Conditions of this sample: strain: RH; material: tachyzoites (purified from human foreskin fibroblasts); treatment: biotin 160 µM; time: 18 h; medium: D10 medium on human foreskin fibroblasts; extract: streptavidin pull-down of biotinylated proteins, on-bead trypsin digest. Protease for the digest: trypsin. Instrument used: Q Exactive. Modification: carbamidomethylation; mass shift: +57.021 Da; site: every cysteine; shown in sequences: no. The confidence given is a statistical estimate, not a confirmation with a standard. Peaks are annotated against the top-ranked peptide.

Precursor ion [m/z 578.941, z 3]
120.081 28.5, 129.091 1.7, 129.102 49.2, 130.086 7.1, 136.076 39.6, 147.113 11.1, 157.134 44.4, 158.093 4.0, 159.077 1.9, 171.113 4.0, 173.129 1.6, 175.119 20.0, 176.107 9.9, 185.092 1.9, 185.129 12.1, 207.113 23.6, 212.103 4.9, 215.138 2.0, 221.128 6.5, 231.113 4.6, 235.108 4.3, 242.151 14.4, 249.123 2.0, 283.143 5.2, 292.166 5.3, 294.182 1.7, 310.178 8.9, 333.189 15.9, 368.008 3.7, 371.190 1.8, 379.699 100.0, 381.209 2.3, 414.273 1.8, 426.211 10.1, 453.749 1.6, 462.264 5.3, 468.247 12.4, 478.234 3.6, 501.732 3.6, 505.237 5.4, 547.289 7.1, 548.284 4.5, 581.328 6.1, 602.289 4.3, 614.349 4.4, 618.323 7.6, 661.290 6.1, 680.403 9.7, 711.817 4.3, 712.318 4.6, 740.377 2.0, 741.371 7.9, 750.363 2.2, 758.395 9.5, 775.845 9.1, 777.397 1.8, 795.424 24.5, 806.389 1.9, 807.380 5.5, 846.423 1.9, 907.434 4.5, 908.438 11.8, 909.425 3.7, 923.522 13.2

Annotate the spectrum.
120.08 (immonium F) | 157.13 (a2) | 158.09 (y1-NH3) | 159.08 (internal TG) | 171.11 (internal LG) | 175.12 (y1) | 185.13 (b2) | 242.15 (b3) | 333.19 (y3) | 371.19 (y7-NH3++) | 379.70 (y7++) | 426.21 (internal DPRG) | 501.73 (y9++) | 505.24 (y5) | 618.32 (b7) | 661.29 (y12++) | 711.82 (y13++) | 712.32 (y13++ M+1) | 740.38 (y7-H2O) | 741.37 (y7-NH3) | 758.40 (y7) | 775.85 (y15++)

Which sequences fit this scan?
ALGATGFDEDPRGDSAR
Reliability: 99%
Other contenders: none in contention
Apparently also in the isolation window: AYKDVLSAYK, 2+, precursor 579.31. Ions: 147.11 (y1) | 235.11 (b2) | 310.18 (y2) | 468.25 (y4) | 581.33 (y5) | 680.40 (y6) | 795.42 (y7) | 923.52 (y8)